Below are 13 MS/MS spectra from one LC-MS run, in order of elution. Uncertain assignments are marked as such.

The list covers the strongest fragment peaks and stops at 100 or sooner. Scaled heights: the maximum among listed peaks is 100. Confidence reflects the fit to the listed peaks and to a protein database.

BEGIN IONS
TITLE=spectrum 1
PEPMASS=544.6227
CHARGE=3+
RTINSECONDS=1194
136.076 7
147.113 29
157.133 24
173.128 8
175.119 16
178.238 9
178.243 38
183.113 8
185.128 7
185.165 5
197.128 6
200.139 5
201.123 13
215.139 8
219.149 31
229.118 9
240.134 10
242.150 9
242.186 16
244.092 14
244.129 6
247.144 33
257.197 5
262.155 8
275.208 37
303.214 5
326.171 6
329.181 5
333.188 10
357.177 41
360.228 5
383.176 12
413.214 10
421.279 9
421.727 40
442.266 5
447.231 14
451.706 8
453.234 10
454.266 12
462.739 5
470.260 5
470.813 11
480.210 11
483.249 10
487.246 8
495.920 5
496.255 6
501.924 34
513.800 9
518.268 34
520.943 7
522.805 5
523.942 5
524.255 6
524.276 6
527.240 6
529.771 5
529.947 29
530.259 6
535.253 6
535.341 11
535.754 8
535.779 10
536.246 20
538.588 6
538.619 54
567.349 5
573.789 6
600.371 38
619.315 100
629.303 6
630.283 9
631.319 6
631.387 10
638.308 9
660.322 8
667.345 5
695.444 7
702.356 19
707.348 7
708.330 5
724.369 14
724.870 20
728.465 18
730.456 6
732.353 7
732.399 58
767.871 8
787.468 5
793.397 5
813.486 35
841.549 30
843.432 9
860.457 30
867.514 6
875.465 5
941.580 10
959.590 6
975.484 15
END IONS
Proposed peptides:
1. AIKELGDHVTNLRK with a calcium ion in place of two protons (+37.947 Da) (unlocalised) (40%)
Ion assignments:
parent-H2O^3 538.619
y1 147.113
a2 157.133
y12^2 13C 724.870
y12^2 724.369
b7^2 383.176
b4 480.210
y5 631.387
y12^3 483.249
y11^2 660.322
b8^2 451.706
y13^3 520.943
b2 185.128
y7 867.514
y6 730.456
y3-NH3^2 200.139
y2 303.214

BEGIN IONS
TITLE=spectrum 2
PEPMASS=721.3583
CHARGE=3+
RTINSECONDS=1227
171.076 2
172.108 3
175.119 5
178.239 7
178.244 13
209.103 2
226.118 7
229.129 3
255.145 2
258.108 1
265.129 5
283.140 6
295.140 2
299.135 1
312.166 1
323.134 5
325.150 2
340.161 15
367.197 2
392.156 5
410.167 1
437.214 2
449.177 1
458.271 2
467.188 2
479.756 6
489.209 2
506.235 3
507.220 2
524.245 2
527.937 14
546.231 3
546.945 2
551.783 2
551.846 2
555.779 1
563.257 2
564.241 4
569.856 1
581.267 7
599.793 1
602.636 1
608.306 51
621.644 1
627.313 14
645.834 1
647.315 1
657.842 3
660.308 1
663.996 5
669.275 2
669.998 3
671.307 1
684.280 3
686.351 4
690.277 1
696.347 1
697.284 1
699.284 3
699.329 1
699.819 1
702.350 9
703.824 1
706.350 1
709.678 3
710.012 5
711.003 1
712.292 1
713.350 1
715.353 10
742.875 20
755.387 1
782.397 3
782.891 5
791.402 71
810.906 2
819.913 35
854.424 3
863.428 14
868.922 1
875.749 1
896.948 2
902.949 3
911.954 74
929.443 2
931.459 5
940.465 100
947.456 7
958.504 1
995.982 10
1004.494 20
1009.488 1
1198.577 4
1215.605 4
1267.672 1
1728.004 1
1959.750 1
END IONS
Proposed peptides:
1. GPQGPSGPP[Oxidation]GVP[Oxidation]GSP[Oxidation]GSSRP[Oxidation]GLR (75%)
Ion assignments:
y20^2 940.465
y19^2 911.954
y16^2 791.402
y12^2 608.306
y17^2 819.913
y15^2 742.875
y21^2 1004.494
b4 340.161
y18^2 863.428
y20^3 627.313
y21-NH3^2 995.982
parent-H2O^3 715.353
y22^3 702.350
b7 581.267
int(PQ) 226.118
b11 947.456
b3 283.140
y9^2 479.756
y1 175.119
y20-H2O^2 931.459
b3-H2O 265.129
y16-NH3^2 782.891
b4-NH3 323.134
y12 1215.605
y14^2 686.351
y12-NH3 1198.577
b7-NH3 564.241
y13^2 657.842
b6-H2O 506.235
y19-H2O^2 902.949
y16-H2O^2 782.397
y21^3 669.998
y18-H2O^2 854.424
b7-H2O 563.257
int(PP[Oxidation]GV) 367.197
b6-NH3 507.220
y4 458.271
a3 255.145
b6 524.245
b11-H2O 929.443
int(P[Oxidation]G) 171.076
b5 437.214
y17-H2O^2 810.906
y11^2 551.783
int(GPP[Oxidation]G) 325.150
int(P[Oxidation]GS) 258.108
y9 958.504
b8-H2O 660.308
int(GPSG) 299.135
y12-NH3^2 599.793
a4 312.166

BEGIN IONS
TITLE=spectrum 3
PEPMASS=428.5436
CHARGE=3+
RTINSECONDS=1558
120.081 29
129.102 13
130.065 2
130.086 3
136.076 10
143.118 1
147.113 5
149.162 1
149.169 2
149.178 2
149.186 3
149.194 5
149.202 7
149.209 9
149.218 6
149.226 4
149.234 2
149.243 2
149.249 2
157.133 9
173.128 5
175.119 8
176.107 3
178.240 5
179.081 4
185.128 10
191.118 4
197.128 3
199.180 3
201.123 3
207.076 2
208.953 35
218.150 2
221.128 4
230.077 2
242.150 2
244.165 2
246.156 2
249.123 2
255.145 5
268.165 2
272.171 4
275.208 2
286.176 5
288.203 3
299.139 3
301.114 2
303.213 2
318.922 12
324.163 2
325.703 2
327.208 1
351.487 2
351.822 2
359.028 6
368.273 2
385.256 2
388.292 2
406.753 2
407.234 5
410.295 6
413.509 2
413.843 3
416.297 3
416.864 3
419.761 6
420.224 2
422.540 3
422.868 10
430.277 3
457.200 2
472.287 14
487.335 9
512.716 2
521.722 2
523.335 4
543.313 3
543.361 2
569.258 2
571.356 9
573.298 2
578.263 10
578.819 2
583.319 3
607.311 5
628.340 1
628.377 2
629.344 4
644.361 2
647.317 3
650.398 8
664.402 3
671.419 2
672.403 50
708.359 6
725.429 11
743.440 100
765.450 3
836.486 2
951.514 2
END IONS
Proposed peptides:
1. KIESLEEEIR and a calcium ion in place of two protons (+37.947 Da), position not fixed by the fragments (35%)
Ion assignments:
parent-NH3^3 422.868
y9^2 578.263
y1 175.119
b5^2 286.176
y2 288.203
parent-H2O^3 422.540
y9-H2O^2 569.258
y8-H2O^2 512.716
y7^2 457.200
y8^2 521.722

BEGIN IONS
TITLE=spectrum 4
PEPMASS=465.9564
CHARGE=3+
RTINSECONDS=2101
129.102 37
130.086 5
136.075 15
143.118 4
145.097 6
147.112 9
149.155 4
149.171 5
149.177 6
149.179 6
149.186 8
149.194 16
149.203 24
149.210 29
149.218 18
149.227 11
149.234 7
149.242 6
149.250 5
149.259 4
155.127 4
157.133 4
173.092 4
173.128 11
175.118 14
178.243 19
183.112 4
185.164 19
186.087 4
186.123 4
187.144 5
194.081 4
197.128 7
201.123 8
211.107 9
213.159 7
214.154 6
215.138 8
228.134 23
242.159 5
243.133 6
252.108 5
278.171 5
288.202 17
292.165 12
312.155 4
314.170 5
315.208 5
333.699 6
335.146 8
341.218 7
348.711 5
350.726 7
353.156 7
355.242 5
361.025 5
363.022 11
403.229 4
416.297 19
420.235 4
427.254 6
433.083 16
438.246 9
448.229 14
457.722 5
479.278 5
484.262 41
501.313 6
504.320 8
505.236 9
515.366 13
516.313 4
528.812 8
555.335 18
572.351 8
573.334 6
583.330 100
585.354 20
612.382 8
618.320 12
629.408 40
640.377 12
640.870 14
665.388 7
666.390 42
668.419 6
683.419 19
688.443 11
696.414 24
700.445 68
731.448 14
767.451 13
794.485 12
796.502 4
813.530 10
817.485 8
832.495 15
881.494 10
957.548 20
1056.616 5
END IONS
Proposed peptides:
1. [Carbamyl]-GRLNVLANVIRK (40%)
Ion assignments:
b5 583.330
y6 700.445
b4 484.262
y5 629.408
y1-H2O 129.102
b6 696.414
y3 416.297
y6-NH3 683.419
a5 555.335
y4 515.366
b7 767.451
b5^2 292.165
b8 881.494
y7 813.530
y1 147.112
y5-NH3 612.382
y6^2 350.726
a6 668.419
y1-NH3 130.086
b6^2 348.711
y5^2 315.208
y7-NH3 796.502

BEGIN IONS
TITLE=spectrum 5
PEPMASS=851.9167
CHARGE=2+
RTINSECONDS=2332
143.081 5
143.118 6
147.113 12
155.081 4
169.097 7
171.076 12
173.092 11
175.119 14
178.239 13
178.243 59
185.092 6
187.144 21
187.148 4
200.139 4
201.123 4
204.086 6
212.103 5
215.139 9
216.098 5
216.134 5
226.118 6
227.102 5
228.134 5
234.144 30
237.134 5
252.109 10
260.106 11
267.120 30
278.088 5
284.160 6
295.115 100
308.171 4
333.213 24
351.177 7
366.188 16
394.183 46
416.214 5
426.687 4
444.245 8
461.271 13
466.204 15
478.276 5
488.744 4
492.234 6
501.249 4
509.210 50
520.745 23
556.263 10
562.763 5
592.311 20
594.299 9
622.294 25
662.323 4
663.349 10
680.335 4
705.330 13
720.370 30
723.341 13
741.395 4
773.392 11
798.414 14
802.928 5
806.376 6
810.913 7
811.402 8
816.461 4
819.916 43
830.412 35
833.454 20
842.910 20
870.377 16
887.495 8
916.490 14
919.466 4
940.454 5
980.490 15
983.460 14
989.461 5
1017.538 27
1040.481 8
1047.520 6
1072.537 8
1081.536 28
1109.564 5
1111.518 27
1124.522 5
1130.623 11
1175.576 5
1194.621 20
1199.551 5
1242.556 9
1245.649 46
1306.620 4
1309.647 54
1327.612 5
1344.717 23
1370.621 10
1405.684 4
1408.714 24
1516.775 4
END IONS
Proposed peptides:
1. [Carbamyl]-GGHVDLTM[Oxidation]LGAMQVSK (85%)
Ion assignments:
b3 295.115
y12 1309.647
b5 509.210
b4 394.183
y12-CH4SO 1245.649
parent-CH4SO^2 819.916
a3 267.120
y7 720.370
y2 234.144
y10 1081.536
y10-CH4SO 1017.538
b11 1111.518
b6 622.294
y13 1408.714
y3 333.213
b10^2 520.745
y13-CH4SO 1344.717
int(LT-CO) 187.144
parent-H2O^2 842.910
y8 833.454
y5 592.311
y11 1194.621
a4 366.188
b8 870.377
y9 980.490
b9 983.460
y9-CH4SO 916.490
b7-H2O 705.330
b7 723.341
y4 461.271
y1 147.113
y14^2 773.392
int(MQ) 260.106
y11-CH4SO 1130.623
y6 663.349
b11^2 556.263
b13 1370.621
b12 1242.556
int(LT) 215.139
a6 594.299
y4-NH3 444.245
b10 1040.481
b11-CH4SO 1047.520
b9^2 492.234
b8-CH4SO 806.376
y2-H2O 216.134
int(QV) 228.134
int(HV) 237.134
b13-CH4SO 1306.620
b8-H2O^2 426.687
y14-CH4SO^2 741.395
b9-CH4SO 919.466
b14-CH4SO 1405.684
int(QV-CO) 200.139

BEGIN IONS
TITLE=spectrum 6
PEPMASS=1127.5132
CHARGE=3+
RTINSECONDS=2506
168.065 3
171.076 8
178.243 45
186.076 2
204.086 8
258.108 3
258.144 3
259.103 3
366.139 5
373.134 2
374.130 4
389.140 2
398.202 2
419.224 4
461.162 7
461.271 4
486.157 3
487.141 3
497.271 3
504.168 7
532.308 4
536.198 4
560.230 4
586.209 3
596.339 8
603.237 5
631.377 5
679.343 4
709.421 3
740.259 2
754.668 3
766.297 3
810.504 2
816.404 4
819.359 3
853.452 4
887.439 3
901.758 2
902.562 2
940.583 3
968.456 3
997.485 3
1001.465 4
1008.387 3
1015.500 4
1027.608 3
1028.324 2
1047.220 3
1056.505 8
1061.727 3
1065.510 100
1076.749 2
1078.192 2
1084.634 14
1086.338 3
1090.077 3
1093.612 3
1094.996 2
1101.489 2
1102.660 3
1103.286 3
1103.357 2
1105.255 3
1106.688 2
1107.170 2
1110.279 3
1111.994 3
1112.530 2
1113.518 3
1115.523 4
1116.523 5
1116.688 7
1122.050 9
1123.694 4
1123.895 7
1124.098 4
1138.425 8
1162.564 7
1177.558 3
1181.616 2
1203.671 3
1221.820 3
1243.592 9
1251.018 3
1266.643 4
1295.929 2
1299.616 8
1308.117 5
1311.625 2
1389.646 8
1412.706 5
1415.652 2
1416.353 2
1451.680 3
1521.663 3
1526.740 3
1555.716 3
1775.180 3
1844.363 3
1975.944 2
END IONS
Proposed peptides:
1. [Carbamyl]-SGNSDVYENEIPGGQYTNLHFQAHSMGLGSK (40%)
Ion assignments:
y20^2 1065.510
y21^2 1122.050
y23^2 1243.592
y12 1299.616
b10 1138.425
y20-H2O^2 1056.505
y25^2 1389.646
b5 504.168
y11 1162.564
b6 603.237
y24^2 1308.117
y13 1412.706
int(GNSD) 374.130
int(YENE) 536.198
y10 1015.500
y7 679.343
y8 816.404
y5 461.271
b6-NH3 586.209
b5-NH3 487.141
int(GNS) 259.103
y22-H2O^2 1177.558
y10-H2O 997.485
b7 766.297
y9 887.439
y14 1526.740
int(LGS) 258.144
b5-H2O 486.157
int(ENE) 373.134
y18 1975.944
b4 389.140

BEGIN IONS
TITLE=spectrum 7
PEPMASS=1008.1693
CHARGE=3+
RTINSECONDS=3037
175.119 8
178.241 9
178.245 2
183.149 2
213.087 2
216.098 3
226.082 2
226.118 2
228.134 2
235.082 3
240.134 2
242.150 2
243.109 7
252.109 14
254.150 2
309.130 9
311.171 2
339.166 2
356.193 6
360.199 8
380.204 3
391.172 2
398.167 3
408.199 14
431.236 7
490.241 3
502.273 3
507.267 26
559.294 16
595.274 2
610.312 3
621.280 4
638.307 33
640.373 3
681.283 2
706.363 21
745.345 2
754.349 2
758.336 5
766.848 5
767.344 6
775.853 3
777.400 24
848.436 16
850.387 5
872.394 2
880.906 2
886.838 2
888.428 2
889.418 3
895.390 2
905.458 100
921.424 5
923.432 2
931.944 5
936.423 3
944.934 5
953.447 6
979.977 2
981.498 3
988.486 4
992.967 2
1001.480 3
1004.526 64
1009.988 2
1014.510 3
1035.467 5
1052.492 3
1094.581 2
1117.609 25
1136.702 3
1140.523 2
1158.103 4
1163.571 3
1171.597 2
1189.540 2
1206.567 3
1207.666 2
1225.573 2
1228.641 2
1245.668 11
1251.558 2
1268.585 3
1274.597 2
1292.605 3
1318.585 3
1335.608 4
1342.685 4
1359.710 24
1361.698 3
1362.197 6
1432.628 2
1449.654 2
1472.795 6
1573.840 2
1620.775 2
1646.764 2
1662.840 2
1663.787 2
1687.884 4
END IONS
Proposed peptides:
1. NHGVVMPDANK[Carbamyl]ENTLNQLVGAAFGAAGQR (90%)
Ion assignments:
y10 905.458
y11 1004.526
b6 638.307
b5 507.267
y12 1117.609
y14 1359.710
y8 777.400
y7 706.363
y9 848.436
y6 559.294
b2 252.109
b4 408.199
y13 1245.668
b3 309.130
y1 175.119
y3 360.199
y4 431.236
int(NQ) 243.109
int(LNQ) 356.193
y15 1472.795
b17^2 953.447
b14-NH3^2 767.344
b14-H2O^2 766.848
b10 1035.467
b17-NH3^2 944.934
b9 921.424
b8 850.387
b12 1335.608
b6-NH3 621.280
y14-NH3 1342.685
y17 1687.884
y5 502.273
b11 1206.567
a6 610.312
b14^2 775.853
b5-NH3 490.241
b18-NH3^2 1001.480
b2-NH3 235.082
b12-NH3 1318.585
int(PDAN) 398.167
b16^2 889.418
a4 380.204
int(NT) 216.098
y13-NH3 1228.641
b11-NH3 1189.540
b18^2 1009.988
b15 1663.787
y16 1573.840
b13 1449.654
int(QL) 242.150
b11-NH3^2 595.274
b4-NH3 391.172
int(PD) 213.087
int(LN) 228.134
b16-NH3^2 880.906
b15-NH3 1646.764
y10-NH3 888.428
b13-NH3 1432.628

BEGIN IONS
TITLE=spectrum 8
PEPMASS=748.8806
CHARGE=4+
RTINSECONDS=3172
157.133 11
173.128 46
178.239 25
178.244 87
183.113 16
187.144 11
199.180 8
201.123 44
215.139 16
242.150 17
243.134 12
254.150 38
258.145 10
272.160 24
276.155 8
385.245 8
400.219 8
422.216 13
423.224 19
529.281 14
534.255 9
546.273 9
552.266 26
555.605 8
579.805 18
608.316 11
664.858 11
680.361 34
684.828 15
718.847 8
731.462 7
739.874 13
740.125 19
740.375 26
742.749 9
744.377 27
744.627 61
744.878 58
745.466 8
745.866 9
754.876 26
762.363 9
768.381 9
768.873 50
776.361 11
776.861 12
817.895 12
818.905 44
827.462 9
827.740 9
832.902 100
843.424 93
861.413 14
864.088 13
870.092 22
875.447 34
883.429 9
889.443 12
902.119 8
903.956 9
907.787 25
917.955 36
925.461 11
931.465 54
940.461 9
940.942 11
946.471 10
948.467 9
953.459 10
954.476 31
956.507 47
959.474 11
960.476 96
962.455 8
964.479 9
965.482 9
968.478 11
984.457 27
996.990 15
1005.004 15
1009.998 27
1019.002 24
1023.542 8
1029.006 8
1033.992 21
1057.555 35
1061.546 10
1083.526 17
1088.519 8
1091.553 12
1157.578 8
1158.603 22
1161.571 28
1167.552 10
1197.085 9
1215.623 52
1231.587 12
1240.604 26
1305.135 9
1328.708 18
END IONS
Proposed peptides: no confident match

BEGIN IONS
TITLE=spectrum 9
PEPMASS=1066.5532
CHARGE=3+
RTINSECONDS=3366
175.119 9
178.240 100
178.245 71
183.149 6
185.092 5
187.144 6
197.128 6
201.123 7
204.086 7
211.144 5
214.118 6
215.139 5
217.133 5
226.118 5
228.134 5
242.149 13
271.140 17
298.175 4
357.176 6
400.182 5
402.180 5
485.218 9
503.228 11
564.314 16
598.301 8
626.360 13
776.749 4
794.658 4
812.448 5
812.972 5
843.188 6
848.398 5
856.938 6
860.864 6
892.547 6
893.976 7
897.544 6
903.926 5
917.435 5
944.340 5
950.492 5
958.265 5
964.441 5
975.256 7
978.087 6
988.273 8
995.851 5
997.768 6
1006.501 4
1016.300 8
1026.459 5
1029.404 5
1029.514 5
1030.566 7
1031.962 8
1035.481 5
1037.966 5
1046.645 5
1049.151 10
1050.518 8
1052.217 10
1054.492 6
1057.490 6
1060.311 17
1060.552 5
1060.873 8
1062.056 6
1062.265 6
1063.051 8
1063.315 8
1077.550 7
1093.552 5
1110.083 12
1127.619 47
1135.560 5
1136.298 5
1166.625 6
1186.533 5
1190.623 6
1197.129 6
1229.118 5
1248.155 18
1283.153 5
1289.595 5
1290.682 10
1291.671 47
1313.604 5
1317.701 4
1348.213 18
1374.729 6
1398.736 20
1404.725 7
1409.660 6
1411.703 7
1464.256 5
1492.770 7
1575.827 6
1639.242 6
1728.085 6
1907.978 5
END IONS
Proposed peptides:
1. [Carbamyl]-GLGMTLSYLFREPATINYPFEKGPLSPR (80%)
Ion assignments:
y10 1127.619
y22^2 1291.671
y24^2 1398.736
y21^2 1248.155
y23^2 1348.213
b3 271.140
y10^2 564.314
y6 626.360
y19^2 1110.083
b5 503.228
y11 1290.682
y1 175.119
b5-H2O 485.218
parent-NH3^3 1060.873
b6-H2O 598.301
b12 1411.703
y16^2 893.976
y12 1404.725
y9 1030.566
y26^2 1492.770
y20^2 1166.625
b2 214.118
y25^2 1464.256
y4-NH3^2 228.134
b17 1907.978
parent-H2O^3 1060.552
b8-H2O 848.398
y22-NH3^2 1283.153
b4 402.180
int(PLS) 298.175

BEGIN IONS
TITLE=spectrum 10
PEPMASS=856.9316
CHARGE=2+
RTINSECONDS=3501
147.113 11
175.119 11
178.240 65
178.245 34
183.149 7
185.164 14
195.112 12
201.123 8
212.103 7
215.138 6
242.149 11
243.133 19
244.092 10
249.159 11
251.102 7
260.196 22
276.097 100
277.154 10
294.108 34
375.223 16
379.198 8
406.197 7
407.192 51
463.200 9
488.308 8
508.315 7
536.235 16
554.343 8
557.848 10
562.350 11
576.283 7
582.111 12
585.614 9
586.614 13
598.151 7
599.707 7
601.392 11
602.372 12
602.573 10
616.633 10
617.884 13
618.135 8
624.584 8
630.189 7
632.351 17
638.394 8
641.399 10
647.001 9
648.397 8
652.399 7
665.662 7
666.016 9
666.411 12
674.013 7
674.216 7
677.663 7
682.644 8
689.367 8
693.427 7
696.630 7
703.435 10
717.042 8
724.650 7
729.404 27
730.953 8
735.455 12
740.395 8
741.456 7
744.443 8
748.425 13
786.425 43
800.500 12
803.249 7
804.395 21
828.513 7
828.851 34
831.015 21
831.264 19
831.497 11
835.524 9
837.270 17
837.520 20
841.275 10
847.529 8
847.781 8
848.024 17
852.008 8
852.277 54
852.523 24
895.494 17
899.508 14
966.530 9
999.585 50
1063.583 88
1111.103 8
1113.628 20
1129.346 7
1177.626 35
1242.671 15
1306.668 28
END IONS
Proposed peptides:
1. [Carbamyl]-SYLENPAFM[Oxidation]LLDLK (90%)
Ion assignments:
b2-H2O 276.097
y9 1063.583
b3 407.192
y9-CH4SO 999.585
y10 1177.626
b2 294.108
y11 1306.668
y2 260.196
y10-CH4SO 1113.628
y7 895.494
b4 536.235
y3 375.223
y11-CH4SO 1242.671
y6 748.425
y7-CH4SO 831.497
y1 147.113
y5 601.392
y8 966.530
int(PAFM[Oxidation]) 463.200
y4 488.308
int(PAFM[Oxidation]LL) 689.367
a3 379.198
int(PAFM[Oxidation]L) 576.283
int(YLE) 406.197

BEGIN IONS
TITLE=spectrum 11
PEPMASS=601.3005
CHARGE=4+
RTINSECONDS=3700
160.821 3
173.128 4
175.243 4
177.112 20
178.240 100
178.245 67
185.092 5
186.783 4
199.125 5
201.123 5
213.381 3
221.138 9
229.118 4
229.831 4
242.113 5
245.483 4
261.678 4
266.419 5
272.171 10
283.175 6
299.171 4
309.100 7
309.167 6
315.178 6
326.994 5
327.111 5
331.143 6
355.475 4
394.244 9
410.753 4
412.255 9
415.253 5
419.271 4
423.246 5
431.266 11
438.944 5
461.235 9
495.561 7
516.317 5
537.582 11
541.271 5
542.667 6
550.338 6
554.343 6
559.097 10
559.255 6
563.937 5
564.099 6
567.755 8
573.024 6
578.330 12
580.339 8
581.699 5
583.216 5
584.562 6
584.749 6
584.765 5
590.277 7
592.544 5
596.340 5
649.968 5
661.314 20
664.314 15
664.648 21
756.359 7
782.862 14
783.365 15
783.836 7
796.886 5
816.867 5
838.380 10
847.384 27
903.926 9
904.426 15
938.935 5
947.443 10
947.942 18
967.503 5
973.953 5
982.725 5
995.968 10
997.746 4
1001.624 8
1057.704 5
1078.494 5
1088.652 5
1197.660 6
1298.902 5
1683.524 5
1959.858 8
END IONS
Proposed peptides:
1. QGLLPSLEDLLFYTIAEGQEK, carrying a calcium ion in place of two protons (+37.947 Da) at an undetermined site (40%)
Ion assignments:
y14^2 847.384
y6 661.314
y16^2 13C 947.942
y15^2 13C 904.426
y13^2 13C 783.365
y13^2 782.862
b6-H2O 578.330
y14-H2O^2 838.380
y16^2 947.443
y17^2 995.968
b4-H2O 394.244
y15^2 903.926
y4 461.235
b4 412.255
y5 590.277
b6 596.340
y16-NH3^2 938.935
b3 299.171

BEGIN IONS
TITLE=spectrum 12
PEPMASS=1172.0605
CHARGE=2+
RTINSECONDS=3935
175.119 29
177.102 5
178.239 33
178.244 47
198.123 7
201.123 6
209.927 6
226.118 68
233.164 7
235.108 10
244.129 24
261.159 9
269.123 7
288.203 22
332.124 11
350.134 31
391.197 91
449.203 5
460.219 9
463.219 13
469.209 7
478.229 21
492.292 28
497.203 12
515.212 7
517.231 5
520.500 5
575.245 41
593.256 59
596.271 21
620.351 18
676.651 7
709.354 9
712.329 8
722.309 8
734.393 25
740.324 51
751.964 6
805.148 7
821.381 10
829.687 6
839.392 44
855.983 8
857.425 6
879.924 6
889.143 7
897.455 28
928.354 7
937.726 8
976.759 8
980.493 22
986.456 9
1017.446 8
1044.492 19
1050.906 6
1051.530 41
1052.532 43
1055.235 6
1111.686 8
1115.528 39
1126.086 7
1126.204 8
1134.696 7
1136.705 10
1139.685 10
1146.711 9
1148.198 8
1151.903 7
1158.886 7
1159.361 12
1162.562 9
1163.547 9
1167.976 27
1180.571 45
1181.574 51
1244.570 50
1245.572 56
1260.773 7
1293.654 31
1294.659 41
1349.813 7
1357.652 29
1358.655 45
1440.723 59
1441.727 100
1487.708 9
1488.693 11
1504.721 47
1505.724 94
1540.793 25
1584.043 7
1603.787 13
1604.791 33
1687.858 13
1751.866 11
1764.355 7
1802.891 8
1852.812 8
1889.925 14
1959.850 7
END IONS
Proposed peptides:
1. [Carbamyl]-SIFSDFVFLEAM[Oxidation]YNQGFIR (90%)
Ion assignments:
y12-CH4SO 13C 1441.727
b3 391.197
b2-H2O 226.118
b5 593.256
y12-CH4SO 1440.723
y10 13C 1245.572
b6 740.324
y10-CH4SO 13C 1181.574
y10 1244.570
y12 1504.721
y10-CH4SO 1180.571
y11 13C 1358.655
b7 839.392
y9-CH4SO 13C 1052.532
b5-H2O 575.245
y9-CH4SO 1051.530
y11-CH4SO 13C 1294.659
y9 1115.528
y11-CH4SO 1293.654
int(FSD) 350.134
y1 175.119
y11 1357.652
y7 897.455
y4 492.292
y6 734.393
b2 244.129
y8-CH4SO 980.493
y2 288.203
b4 478.229
y8 1044.492
y5 620.351
y13 1603.787
int(IFSD) 463.219
int(FSDF) 497.203
int(FSD-H2O) 332.124
b7-H2O 821.381
b8 986.456
y12-NH3 1487.708
b4-H2O 460.219
parent-NH3^2 1163.547
b6-H2O 722.309
a6 712.329
int(SDFV) 449.203

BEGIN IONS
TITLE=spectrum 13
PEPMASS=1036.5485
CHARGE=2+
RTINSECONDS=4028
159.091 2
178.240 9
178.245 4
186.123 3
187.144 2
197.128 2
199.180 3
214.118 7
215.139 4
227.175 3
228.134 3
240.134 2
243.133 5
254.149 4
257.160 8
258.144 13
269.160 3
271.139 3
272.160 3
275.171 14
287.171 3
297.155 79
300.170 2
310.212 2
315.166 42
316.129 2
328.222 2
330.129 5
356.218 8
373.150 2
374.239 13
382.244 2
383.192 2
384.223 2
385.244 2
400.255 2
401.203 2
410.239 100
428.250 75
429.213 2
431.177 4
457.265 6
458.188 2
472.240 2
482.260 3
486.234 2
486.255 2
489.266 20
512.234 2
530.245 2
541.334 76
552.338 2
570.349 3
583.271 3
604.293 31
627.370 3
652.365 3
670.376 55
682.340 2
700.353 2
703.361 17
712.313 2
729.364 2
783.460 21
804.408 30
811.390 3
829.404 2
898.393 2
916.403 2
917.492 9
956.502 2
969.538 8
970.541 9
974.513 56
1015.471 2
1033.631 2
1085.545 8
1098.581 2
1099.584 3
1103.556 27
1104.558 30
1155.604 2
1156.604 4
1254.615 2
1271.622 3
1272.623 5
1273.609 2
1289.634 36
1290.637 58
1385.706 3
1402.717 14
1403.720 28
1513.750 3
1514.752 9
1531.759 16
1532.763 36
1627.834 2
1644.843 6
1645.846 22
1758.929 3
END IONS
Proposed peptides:
1. [Carbamyl]-GLTLIELWEGLTVDDVQK (90%)
Ion assignments:
b4-H2O 410.239
b3-H2O 297.155
b5 541.334
b4 428.250
y9 974.513
b6 670.376
b3 315.166
y11 1289.634
y5 604.293
y7 804.408
y10 13C 1104.558
y10 1103.556
b7 783.460
y4 489.266
y6 703.361
y13 1531.759
y12 1402.717
y2 275.171
y3 374.239
y2-NH3 258.144
y8 917.492
b8 13C 970.541
b8 969.538
y10-H2O 1085.545
y2-H2O 257.160
int(LIE) 356.218
b2 214.118
int(TLIE) 457.265
y14 1644.843
int(VDD) 330.129
int(IE) 243.133
int(LT) 215.139
int(GLT-H2O) 254.149
int(TVDD) 431.177
y13-H2O 1513.750
y11-H2O 1271.622
a3 287.171
int(LI-CO) 199.180
b9 13C 1099.584
int(VQ) 228.134
int(GLT) 272.160
b6-H2O 652.365
a2 186.123
int(LI) 227.175
b9 1098.581
int(EGLT) 401.203
int(WE) 316.129
a4 400.255
b10 1155.604
int(WEG) 373.150
int(LT-H2O) 197.128
W immonium 159.091
y9-H2O 956.502
int(LTL-H2O) 310.212
y4-NH3 472.240
int(LTL) 328.222
int(ELW) 429.213
int(LW) 300.170
int(LWEG) 486.234
int(DDVQ) 458.188
int(LT-CO) 187.144

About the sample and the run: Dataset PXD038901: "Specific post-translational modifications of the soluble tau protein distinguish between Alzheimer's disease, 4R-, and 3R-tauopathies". The sample comes from Homo sapiens. Recorded for this sample: material: post mortem brain cortex. Peptides were generated by digestion with trypsin. MS2 spectra: HCD, acquired on Orbitrap Fusion Lumos.